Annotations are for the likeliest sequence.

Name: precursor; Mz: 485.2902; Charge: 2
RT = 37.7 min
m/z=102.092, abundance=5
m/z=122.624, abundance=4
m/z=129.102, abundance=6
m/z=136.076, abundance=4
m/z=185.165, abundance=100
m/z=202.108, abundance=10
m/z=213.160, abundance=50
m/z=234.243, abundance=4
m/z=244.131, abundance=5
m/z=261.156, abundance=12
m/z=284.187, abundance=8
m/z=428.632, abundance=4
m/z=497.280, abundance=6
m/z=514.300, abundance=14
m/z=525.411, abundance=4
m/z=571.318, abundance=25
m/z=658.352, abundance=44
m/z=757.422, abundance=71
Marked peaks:
129.10 y1-H2O
185.17 a2
213.16 b2
244.13 y2-NH3
261.16 y2
514.30 y5
571.32 y6
658.35 y7
757.42 y8
Top candidate: VIVSGPGVNK
Confidence: confident
Calculated mass: 968.5655 Da
Explained intensity: 87%
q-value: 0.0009
Protein: Filamin-A (BV898_02899, A0A1W0X6M3)
Location: 1692-1701
Taxon: Hypsibius exemplaris

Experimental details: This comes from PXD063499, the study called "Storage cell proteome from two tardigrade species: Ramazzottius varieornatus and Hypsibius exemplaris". Species listed for the study: Ramazzottius varieornatus and Hypsibius exemplaris. Enzyme used for proteolysis: trypsin. Instrument: Orbitrap Exploris 480 (fragmentation by HCD).